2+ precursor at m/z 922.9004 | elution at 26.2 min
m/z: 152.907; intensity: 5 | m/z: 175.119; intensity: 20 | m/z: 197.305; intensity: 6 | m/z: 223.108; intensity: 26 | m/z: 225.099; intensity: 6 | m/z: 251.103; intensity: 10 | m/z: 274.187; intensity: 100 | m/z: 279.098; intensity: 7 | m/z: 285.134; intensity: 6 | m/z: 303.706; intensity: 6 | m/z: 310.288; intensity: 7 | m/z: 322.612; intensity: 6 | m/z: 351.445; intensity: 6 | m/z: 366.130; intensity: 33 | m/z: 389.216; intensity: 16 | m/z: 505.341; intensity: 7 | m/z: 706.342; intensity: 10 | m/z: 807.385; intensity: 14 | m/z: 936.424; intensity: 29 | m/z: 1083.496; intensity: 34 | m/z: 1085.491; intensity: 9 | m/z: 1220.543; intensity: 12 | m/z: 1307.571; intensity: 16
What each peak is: 175.119 = y1 +R, 274.187 = y2 +V, 389.216 = y3 +D, 706.342 = y6 +TTD, 807.385 = y7 +T, 936.424 = y8 +E, 1083.496 = y9 +F, 1220.543 = y10 +H, 251.103 = b2 +SY, 366.130 = b3 +D, 223.108 = a2, 225.099 = internal SH, 279.098 = internal YD, 285.134 = internal HF
Hits: {"SYDATSHFETTTDDVR": 0.99}
PTMs: none
Elemental formula: C77H113N21O32
Bond coverage: 10 of 15
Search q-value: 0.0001
Organism: Madurella mycetomatis
Observed mass: 1843.786 Da

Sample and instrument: This one is from Madurella mycetomatis. Madurella mycetomatis grain formation was studied in a Galleria mellonella larval infection model by transcriptomics. Enzyme used for proteolysis: trypsin. How were the spectra acquired? On Q Exactive, using HCD.